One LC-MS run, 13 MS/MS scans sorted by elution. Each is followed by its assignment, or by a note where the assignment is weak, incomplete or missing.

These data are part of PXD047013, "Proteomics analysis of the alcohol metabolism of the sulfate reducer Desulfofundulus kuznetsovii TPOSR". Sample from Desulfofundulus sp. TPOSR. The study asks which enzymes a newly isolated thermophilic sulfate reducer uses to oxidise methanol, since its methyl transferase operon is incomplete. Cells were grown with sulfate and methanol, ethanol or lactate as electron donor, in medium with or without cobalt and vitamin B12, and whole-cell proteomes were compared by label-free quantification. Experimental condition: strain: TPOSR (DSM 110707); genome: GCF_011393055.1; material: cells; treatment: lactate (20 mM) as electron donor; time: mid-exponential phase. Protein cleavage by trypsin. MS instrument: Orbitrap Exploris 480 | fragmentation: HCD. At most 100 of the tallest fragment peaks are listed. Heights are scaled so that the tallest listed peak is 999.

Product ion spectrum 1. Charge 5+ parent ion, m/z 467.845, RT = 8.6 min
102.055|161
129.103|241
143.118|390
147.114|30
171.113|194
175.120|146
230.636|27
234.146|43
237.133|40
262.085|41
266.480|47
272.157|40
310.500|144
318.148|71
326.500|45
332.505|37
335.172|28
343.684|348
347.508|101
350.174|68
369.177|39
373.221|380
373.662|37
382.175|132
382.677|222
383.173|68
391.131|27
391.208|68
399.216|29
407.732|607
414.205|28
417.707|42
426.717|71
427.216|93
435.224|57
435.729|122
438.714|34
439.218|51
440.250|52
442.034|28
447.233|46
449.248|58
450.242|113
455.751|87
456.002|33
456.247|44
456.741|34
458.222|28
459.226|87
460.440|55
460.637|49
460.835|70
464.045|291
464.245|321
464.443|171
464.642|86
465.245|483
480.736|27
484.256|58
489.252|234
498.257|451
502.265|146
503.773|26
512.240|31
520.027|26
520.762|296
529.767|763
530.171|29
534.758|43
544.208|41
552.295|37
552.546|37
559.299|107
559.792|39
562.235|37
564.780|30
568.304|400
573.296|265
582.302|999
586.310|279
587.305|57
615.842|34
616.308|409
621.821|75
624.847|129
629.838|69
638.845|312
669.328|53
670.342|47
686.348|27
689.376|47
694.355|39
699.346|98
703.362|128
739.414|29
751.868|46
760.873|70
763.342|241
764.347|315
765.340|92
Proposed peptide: unassigned
Seems to contain ions of: GLM(ox)NEPTR (2+), giving b2 171.113, y1 175.120, b3 318.148, y3 373.221, y4 502.265, y5 616.308, y6 763.342

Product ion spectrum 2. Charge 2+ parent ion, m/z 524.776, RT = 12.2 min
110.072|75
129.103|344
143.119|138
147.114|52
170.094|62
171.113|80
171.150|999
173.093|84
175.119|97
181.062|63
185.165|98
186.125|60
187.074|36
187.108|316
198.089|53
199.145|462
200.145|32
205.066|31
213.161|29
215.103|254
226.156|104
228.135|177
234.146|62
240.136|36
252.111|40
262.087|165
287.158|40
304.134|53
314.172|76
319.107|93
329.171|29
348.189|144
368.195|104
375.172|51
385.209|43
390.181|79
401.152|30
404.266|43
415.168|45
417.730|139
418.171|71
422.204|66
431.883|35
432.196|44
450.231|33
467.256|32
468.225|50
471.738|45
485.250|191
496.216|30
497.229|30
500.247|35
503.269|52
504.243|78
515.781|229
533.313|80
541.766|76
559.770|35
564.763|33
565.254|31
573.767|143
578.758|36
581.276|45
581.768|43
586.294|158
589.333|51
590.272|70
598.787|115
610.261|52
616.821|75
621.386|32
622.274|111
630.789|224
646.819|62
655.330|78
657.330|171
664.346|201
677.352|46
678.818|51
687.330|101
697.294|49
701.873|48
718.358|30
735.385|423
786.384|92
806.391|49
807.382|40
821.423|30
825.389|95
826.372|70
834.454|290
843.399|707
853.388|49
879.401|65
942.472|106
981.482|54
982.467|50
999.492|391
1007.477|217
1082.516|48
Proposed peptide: DVVAMEKTR
Posterior probability: 0.95
Other candidates: n/a
Fragment assignments:
mz,ion
175.119,y1
187.108,a2
215.103,b2
314.172,b3
368.195,y6++
385.209,b4
404.266,y3
417.730,y7++
664.346,y5
718.358,y6-NH3
735.385,y6
834.454,y7
Likely co-fragmented peptide: VVINM(ox)GVGEATHNSK (3+), giving y1 147.114, b2 199.145, y2 234.146, y3 348.189, y4 485.250, y5 586.294, y6 657.330, y8 843.399, y9 942.472, y10 999.492

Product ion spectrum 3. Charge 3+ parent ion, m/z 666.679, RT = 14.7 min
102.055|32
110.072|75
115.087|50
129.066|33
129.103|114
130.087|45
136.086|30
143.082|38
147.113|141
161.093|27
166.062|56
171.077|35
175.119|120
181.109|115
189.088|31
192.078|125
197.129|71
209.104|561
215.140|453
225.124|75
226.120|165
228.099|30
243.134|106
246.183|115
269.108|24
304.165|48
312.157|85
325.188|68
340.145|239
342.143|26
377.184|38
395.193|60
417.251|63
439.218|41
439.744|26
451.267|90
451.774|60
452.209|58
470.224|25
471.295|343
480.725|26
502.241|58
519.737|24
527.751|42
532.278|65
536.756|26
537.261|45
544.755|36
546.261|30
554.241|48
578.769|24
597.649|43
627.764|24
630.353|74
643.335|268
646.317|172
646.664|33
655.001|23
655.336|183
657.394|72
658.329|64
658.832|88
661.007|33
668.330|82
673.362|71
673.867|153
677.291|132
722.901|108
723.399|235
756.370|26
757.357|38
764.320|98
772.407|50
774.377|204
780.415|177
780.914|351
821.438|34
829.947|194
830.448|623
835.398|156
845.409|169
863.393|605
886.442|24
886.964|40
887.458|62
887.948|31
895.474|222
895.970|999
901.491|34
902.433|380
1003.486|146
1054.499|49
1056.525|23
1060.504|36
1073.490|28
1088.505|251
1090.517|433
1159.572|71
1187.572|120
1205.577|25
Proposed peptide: not identified
Seems to contain ions of: EISTGAQNDLER (2+), giving y1 175.119, b2 243.134, y5 646.317, y6 774.377, y7 845.409, y8 902.433, y9 1003.486, y10 1090.517

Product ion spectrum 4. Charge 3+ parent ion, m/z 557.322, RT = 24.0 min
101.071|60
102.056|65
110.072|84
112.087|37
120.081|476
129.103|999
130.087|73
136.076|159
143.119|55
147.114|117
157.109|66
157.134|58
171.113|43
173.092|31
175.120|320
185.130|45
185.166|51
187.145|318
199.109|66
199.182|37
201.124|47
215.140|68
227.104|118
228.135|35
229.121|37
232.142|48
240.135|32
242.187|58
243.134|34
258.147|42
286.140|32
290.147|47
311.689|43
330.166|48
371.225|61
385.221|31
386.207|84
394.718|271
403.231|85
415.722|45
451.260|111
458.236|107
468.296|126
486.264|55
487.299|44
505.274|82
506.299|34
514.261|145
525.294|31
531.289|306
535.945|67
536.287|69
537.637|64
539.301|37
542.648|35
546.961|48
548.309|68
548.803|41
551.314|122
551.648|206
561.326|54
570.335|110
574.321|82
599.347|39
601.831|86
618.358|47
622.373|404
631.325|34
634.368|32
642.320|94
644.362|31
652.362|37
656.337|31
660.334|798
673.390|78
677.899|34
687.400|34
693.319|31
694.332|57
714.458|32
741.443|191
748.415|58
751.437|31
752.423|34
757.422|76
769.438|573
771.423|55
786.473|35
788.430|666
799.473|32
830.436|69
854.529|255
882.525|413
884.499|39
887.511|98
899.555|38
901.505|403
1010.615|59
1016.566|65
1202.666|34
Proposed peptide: RPLTPEFLKGQLDR
Posterior probability: 0.70
Other candidates: n/a
Fragment assignments:
mz,ion
101.071,imm Q
102.056,imm E
112.087,imm R-NH3
120.081,imm F
157.109,y1-H2O
175.120,y1
290.147,y2
385.221,y3-H2O
386.207,y3-NH3
403.231,y3
468.296,b4
514.261,y4-NH3
531.289,y4
551.314,p-H2O+++
551.648,p-NH3+++
561.326,b10-H2O++
570.335,b10++
601.831,y10++
634.368,b11++
652.362,y11++
748.415,b13++
757.422,y13++
1202.666,y10

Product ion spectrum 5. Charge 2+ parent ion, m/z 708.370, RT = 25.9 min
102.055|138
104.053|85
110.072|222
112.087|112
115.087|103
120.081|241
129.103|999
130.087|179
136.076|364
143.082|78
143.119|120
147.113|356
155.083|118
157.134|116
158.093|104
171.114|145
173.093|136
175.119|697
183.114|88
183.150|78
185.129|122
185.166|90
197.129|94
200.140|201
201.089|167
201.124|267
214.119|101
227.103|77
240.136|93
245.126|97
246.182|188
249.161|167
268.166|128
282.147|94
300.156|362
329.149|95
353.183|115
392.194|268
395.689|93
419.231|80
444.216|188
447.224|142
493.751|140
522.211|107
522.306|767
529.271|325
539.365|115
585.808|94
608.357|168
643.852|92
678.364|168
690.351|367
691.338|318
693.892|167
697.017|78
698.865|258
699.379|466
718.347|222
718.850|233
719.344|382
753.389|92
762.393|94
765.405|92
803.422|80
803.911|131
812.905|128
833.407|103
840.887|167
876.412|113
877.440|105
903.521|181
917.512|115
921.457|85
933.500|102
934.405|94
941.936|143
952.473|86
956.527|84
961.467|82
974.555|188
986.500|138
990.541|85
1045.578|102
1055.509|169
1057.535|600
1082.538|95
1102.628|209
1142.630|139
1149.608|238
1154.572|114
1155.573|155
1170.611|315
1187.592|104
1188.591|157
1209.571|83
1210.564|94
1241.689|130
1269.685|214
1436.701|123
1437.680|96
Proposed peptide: no reliable match

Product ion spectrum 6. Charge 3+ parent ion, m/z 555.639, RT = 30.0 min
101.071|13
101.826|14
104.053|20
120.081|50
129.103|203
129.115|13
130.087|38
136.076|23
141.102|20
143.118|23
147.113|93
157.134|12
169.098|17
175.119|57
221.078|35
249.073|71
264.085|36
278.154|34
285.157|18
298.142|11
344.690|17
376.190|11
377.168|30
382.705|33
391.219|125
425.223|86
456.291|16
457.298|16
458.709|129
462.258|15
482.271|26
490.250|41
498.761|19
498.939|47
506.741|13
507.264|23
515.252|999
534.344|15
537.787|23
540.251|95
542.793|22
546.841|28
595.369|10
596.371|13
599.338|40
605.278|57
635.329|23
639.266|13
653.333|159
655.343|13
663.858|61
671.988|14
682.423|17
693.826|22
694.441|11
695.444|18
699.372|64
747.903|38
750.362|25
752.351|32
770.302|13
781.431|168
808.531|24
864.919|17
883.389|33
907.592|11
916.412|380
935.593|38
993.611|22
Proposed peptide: GLPAELAPLDDRLER
Posterior probability: 0.90
Other candidates: n/a
Fragment assignments:
mz,ion
129.115,imm R
143.118,a2
175.119,y1
344.690,y5++
498.761,y8-NH3++
498.939,y13+++
542.793,y9++
599.338,y10++
655.343,y11-NH3++
663.858,y11++
699.372,y12++
747.903,y13++

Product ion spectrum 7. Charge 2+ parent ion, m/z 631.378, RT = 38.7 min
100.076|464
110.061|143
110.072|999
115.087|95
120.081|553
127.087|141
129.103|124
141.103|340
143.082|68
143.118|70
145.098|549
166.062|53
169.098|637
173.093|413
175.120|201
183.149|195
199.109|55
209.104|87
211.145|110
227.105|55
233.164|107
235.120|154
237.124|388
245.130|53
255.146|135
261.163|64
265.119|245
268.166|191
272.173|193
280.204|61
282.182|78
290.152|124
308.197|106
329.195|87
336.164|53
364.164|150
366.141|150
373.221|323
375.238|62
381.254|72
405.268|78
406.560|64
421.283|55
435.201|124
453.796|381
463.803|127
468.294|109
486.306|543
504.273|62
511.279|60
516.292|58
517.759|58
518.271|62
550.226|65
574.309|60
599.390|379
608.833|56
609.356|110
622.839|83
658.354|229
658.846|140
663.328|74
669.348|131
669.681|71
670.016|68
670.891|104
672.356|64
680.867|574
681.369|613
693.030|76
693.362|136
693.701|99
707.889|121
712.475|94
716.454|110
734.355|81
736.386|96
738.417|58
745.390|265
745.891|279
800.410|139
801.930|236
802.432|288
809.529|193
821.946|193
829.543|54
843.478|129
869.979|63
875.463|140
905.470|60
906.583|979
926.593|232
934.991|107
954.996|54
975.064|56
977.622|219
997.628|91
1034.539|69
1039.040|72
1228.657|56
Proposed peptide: unknown

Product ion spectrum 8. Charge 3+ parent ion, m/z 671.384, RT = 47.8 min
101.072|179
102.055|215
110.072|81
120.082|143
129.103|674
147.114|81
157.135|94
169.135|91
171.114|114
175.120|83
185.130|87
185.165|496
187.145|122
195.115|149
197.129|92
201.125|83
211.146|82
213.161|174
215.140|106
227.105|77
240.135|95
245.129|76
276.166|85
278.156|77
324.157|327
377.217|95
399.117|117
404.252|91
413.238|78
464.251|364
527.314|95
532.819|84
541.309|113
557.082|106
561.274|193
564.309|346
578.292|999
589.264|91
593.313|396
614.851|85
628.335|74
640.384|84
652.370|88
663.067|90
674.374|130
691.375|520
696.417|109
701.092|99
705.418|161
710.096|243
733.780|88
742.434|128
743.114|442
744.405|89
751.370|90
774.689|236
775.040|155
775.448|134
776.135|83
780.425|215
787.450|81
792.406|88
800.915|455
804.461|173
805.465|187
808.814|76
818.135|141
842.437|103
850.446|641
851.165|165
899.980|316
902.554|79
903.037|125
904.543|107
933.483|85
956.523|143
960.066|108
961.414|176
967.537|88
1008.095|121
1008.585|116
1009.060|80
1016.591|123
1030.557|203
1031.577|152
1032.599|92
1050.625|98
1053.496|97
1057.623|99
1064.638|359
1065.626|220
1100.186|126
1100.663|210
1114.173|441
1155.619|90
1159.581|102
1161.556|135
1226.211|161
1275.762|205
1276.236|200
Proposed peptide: unassigned
Seems to contain ions of: VPLDQIREDLIEKVVRPIIPPELLNSTTR (5+), giving y1 175.120, b2 197.129, y2 276.166, y3 377.217, y5 578.292, y6 691.375, y7 804.461, y9 1030.557

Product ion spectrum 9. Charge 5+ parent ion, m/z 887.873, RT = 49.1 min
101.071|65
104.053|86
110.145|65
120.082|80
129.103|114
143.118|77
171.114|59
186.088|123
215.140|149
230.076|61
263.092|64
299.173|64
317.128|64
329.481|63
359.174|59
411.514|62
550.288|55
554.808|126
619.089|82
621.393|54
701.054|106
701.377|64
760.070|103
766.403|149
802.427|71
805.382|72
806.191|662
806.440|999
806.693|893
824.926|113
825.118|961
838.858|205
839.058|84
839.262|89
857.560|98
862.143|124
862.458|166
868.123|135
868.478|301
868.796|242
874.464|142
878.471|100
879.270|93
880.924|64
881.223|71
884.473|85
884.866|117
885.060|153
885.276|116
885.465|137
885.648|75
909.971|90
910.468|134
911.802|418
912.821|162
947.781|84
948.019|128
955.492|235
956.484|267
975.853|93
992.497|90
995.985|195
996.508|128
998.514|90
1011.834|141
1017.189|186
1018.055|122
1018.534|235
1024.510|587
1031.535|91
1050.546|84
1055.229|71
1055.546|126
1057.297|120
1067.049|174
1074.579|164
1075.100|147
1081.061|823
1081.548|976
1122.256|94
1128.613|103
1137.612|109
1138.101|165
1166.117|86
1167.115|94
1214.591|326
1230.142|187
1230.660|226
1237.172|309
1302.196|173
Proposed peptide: unassigned

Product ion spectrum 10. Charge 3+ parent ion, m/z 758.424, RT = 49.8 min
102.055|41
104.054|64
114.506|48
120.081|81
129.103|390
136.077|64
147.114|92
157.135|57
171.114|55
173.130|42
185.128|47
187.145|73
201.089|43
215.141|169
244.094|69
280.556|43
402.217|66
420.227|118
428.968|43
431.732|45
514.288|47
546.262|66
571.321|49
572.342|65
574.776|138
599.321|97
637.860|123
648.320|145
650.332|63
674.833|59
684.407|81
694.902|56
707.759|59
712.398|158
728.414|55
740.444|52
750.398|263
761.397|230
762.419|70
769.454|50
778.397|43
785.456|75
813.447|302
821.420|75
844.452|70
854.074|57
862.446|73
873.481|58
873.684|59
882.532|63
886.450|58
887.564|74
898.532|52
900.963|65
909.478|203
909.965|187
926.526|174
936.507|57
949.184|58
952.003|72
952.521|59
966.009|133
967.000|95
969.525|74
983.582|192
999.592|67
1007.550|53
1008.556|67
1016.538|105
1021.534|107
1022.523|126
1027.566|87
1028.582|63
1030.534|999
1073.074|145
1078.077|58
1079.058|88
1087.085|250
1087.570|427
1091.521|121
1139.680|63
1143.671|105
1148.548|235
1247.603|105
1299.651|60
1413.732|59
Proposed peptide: none found

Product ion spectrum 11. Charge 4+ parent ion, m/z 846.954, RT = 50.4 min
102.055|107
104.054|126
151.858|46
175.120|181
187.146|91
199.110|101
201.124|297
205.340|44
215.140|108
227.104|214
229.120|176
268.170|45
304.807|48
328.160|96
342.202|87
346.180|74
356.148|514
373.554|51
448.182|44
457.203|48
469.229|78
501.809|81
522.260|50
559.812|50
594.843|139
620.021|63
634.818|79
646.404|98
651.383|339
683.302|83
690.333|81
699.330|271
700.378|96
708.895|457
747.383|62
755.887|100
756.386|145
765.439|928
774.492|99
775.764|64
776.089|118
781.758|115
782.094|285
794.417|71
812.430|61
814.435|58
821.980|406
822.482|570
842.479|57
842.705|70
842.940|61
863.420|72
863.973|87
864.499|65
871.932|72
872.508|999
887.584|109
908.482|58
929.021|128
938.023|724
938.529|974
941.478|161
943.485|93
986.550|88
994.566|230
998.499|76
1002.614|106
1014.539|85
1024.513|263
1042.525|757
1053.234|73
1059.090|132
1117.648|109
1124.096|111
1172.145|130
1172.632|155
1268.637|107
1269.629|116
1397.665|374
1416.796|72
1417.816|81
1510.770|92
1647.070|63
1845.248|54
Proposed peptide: MFAVEHWGVKPDLMTVAKSIASGMPLSGVIGR
Posterior probability: 0.60
Other candidates: n/a
Fragment assignments:
mz,ion
102.055,imm E
104.054,imm M
175.120,y1
346.180,LMT internal
690.333,b12-H2O++
747.383,b13-NH3++
755.887,b13++
756.386,b13++ iso1
821.980,y17++
822.482,y17++ iso1
842.705,p-NH3++++
863.420,b15-NH3++
863.973,y18-NH3++
871.932,b15++
872.508,y18++
929.021,y19-H2O++
938.023,y19++
938.529,y19++ iso1
986.550,y10
994.566,y20++
1397.665,b12
1510.770,b13

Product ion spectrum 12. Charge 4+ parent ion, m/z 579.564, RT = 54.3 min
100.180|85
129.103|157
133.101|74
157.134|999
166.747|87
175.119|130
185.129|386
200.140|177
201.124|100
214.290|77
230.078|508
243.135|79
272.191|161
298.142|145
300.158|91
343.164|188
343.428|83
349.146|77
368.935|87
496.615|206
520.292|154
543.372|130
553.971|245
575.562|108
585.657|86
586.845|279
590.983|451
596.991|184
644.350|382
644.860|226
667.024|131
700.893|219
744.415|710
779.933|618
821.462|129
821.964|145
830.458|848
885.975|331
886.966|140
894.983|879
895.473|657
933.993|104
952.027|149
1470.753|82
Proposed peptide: unidentified

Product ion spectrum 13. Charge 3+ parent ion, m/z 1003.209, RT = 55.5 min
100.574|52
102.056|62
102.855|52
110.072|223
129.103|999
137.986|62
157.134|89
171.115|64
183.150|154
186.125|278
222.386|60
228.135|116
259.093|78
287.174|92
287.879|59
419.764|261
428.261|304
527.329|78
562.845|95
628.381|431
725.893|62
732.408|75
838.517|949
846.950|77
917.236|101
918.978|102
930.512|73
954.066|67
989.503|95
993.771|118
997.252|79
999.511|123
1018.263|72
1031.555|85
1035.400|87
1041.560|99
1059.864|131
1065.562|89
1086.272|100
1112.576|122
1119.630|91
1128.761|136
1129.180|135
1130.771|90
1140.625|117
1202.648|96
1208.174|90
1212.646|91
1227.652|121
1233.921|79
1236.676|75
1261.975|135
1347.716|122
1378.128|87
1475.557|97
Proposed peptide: none found